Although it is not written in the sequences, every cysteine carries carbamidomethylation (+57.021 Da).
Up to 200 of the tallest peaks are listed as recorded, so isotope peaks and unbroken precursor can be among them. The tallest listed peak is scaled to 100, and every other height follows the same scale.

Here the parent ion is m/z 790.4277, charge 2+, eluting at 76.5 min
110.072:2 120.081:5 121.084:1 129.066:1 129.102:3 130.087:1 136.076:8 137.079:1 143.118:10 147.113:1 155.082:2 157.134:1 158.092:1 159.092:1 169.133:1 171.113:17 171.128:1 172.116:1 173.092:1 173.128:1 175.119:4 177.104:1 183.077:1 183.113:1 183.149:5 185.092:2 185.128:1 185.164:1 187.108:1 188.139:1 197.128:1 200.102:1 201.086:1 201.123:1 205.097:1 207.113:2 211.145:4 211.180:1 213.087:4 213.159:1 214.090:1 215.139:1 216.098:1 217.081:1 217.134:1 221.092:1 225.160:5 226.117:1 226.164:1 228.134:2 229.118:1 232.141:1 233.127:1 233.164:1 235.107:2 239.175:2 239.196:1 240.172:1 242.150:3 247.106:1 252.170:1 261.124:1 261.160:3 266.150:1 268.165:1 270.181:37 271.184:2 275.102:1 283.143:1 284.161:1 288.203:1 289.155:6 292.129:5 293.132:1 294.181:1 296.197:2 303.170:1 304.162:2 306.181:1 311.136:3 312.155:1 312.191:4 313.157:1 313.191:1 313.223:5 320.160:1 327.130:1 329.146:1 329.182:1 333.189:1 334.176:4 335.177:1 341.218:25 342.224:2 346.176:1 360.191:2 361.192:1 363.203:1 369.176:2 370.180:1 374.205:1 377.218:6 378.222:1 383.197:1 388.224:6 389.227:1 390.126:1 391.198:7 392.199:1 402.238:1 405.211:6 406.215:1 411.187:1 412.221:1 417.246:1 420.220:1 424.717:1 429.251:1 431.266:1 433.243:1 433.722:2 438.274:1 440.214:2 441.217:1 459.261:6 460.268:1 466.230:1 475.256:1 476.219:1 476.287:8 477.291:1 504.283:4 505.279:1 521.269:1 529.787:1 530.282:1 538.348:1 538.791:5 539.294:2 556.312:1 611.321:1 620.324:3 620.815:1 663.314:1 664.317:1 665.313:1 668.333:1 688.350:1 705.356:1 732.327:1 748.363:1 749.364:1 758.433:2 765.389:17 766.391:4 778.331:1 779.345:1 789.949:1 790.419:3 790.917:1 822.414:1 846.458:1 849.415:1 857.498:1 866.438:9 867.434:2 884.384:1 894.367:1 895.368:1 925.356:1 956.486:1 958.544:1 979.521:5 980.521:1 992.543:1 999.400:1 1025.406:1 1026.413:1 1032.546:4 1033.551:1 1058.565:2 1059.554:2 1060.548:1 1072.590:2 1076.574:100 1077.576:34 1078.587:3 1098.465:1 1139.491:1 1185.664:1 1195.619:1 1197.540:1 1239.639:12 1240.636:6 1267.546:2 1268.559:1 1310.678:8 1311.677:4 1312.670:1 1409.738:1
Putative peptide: GIVAYPITPFTSTGR (99%)
Mods: none | Elemental formula: C73H114N18O21 | Calculated monoisotopic mass: 1578.8406 Da | Mass error: +0.2 ppm | Share of listed intensity explained: 73% | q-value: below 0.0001 | Source protein: Dihydrodipicolinate synthase family protein (MXAN_6731, Q1CXM5) | Residues: 7-21 | Protein's organism: Myxococcus xanthus | Measured neutral mass: 1578.841 Da | Order not fixed by the main ion series: G1-I2
Annotated peaks: 175.119 (y(1)), 232.141 (y(2)), 333.189 (y(3)), 420.220 (y(4)), 521.269 (y(5)), 668.333 (y(6)), 765.389 (y(7)), 383.197 (y(7) 2+), 866.438 (y(8)), 433.722 (y(8) 2+), 979.521 (y(9)), 1076.574 (y(10)), 538.791 (y(10) 2+), 1239.639 (y(11)), 620.324 (y(11) 2+), 1310.678 (y(12)), 1409.738 (y(13)), 171.113 (b(2)), 270.181 (b(3)), 341.218 (b(4)), 504.283 (b(5)), 158.092 (y(1)-NH3), 748.363 (y(7)-NH3), 849.415 (y(8)-NH3), 424.717 (y(8)-H2O 2+), 1058.565 (y(10)-H2O), 1059.554 (y(10)-NH3), 529.787 (y(10)-H2O 2+), 611.321 (y(11)-H2O 2+), 252.170 (b(3)-H2O), 143.118 (a(2)), 313.223 (a(4)), 476.287 (a(5)), 183.149 (int PI-CO), 185.164 (int IV-CO), 197.128 (int IT-H2O), 207.113 (int AY-CO), 211.145 (int PI), 213.159 (int IV), 215.139 (int IT), 233.127 (int YP-CO), 235.107 (int AY), 261.124 (int YP), 294.181 (int PIT-H2O), 312.191 (int PIT), 334.176 (int VAY), 346.176 (int TPF), 374.205 (int YPI), 459.261 (int ITPF), 475.256 (int YPIT), 556.312 (int PITPF), 120.081 (Imm-F), 136.076 (Imm-Y), 121.084 (Imm-F isotope), 137.079 (Imm-Y isotope), 172.116 (b(2) isotope), 271.184 (b(3) isotope), 335.177 (int VAY isotope), 342.224 (b(4) isotope), 460.268 (int ITPF isotope), 477.291 (a(5) isotope), 539.294 (y(10) 2+ isotope), 749.364 (y(7)-NH3 isotope), 766.391 (y(7) isotope), 867.434 (y(8) isotope), 980.521 (y(9) isotope), 1077.576 (y(10) isotope), 1078.587 (y(10) 2nd isotope), 1240.636 (y(11) isotope), 1311.677 (y(12) isotope), 1312.670 (y(12) 2nd isotope)

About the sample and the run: The sample was taken from Myxococcus xanthus DK 1622. Experimental condition: strain: DK1622 derivative. For digestion, trypsin was used. The mass spectrometer used for acquisition was Q Exactive.